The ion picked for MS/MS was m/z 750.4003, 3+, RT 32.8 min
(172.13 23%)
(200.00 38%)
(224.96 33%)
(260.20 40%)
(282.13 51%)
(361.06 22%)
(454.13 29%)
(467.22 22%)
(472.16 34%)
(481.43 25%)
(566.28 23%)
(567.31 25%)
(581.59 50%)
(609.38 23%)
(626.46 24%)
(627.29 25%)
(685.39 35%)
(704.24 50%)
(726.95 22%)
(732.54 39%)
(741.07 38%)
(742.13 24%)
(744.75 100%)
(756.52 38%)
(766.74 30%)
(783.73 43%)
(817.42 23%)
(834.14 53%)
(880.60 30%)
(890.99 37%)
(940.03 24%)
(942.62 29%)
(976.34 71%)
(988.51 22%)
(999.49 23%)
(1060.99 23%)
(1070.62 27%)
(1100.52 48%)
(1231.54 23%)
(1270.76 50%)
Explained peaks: y2 +LK 260.20, y4 +LV 472.16, y7 +GVQ 756.52, y9 +DA 942.62, y10 +Q 1070.62, y12 +AE 1270.76, y13^2 +H 704.24, y15^2 +TG 783.73, y16^2 +T 834.14, y19^2 +GNL 976.34, y21^2 +AV 1060.99, b2 +QA 200.00, b3-NH3 282.13, b6-NH3 566.28, b10-H2O^2 481.43, b18-H2O^2 880.60, a2 172.13, y12-H2O^2 or y12-NH3^2 627.29, parent-H2O^3 744.75
Potential peptides:
1. QAVGNLTTGHAEQDAGVQLVLK: confident
Modifications: none
Monoisotopic mass: 2248.1812 Da
Cleavages seen: 12 of 21
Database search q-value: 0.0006
Residues whose order the peaks leave open: G4-L6, T8-G9, A11-E12, D14-A15, G16-Q18, L19-V20, L21-K22

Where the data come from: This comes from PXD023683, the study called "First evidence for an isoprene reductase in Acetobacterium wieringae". Experimental condition: organism: enrichment culture (Acetobacterium wieringae and Comamonas sp.); material: cells; medium: H2/bicarbonate minimal medium; treatment: no isoprene; time: 10 days. Proteins were cut into peptides with trypsin. The fragmentation method was HCD, and the measurements were made on Orbitrap Fusion Lumos. Low-resolution MS/MS; allow 0.5 m/z on fragment masses.